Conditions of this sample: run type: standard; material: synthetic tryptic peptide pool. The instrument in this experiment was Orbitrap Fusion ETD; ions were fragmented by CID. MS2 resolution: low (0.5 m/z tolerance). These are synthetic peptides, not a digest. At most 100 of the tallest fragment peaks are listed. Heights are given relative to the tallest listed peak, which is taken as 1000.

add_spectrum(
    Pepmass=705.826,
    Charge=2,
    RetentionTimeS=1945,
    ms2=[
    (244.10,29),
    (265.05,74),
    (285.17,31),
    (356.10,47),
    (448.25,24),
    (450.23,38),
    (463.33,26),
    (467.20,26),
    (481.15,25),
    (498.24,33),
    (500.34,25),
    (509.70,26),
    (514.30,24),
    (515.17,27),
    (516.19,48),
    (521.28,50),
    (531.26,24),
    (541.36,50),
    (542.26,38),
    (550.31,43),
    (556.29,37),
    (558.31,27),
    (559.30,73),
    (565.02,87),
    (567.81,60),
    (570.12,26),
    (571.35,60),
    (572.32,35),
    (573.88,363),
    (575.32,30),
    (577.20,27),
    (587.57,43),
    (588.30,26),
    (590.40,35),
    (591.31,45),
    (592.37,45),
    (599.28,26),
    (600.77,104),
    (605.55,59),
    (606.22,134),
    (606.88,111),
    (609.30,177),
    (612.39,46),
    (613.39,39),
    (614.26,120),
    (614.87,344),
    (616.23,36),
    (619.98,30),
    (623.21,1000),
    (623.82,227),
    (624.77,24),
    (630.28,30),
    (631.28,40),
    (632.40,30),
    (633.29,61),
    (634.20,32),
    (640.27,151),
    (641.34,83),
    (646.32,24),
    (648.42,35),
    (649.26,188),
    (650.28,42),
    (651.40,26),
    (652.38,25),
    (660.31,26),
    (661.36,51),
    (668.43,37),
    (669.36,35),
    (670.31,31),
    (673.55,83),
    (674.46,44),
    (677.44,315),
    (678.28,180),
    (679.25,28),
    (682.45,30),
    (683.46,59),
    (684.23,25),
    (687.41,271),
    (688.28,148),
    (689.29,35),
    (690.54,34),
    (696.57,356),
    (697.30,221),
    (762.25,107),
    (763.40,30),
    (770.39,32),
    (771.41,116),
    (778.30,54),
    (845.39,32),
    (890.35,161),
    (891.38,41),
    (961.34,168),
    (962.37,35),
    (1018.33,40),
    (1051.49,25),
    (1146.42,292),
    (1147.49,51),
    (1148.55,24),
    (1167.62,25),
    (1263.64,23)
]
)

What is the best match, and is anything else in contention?
YFHNAEQAGQVF [99%]

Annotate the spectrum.
265.05 = y2, 450.23 = y4, 521.28 = y5, 649.26 = y6, 778.30 = y7, 448.25 = b3, 633.29 = b5, 762.25 = b6, 890.35 = b7, 961.34 = b8, 1018.33 = b9, 1146.42 = b10, 573.88 = b10++, 623.21 = b11++, 631.28 = y6-H2O, 616.23 = b5-NH3, 696.57 = precursor-H2O++, 634.20 = b5 M+1, 650.28 = y6 M+1, 763.40 = b6 M+1, 891.38 = b7 M+1, 962.37 = b8 M+1, 1147.49 = b10 M+1